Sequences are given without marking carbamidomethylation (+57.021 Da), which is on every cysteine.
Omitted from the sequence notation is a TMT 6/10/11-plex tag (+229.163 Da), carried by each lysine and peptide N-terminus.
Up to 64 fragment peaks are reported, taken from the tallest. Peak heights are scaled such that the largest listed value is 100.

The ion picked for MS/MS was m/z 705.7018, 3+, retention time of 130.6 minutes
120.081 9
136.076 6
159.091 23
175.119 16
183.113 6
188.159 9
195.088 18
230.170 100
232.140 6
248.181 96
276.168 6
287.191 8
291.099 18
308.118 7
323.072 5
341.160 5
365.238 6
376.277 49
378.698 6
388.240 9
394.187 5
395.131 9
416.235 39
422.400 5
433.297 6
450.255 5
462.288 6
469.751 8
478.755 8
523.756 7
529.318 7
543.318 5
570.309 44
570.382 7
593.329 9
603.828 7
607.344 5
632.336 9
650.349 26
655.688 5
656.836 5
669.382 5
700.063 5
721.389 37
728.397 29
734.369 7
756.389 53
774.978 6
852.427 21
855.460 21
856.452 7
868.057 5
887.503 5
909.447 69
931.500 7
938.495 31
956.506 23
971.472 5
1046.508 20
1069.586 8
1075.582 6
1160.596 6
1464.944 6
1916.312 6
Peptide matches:
  GEPGWVTIHGMAGCGK 99%
Formula: C87[13C]8H149N23[15N]2O25S2
Mass error: +1.4 ppm
Intensity explained: 66%
Cleavages seen: 14 of 15
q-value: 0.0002
Organism: Homo sapiens
Neutral mass: 2114.084 Da
Residues the ladder does not order: P3-G4
Identified fragments: [(230.170, "tag ion"), (909.447, "y7"), (756.389, "b5"), (376.277, "y1"), (570.309, "b4"), (416.235, "b2"), (721.389, "y5"), (938.495, "b7-18"), (728.397, "a5"), (650.349, "y4"), (159.091, "W immonium"), (956.506, "b7"), (852.427, "y6"), (855.460, "b6"), (1046.508, "y8"), (195.088, "internal HG"), (388.240, "a2"), (593.329, "y3"), (632.336, "b10(2+)"), (287.191, "b1"), (1069.586, "b8"), (603.828, "b9(2+)"), (523.756, "y8(2+)"), (433.297, "y2"), (341.160, "internal PGW")]

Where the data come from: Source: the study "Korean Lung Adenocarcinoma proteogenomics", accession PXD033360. Sample from Homo sapiens. Sample details: material: lung tissue; clinical group: never-smoker lung adenocarcinoma without EGFR or ALK alteration; extract: tryptic peptides, high-pH reversed-phase fraction, global proteome; fraction: 4. Cleaved with trypsin. Instrument used: Q Exactive. Fragmentation used: HCD.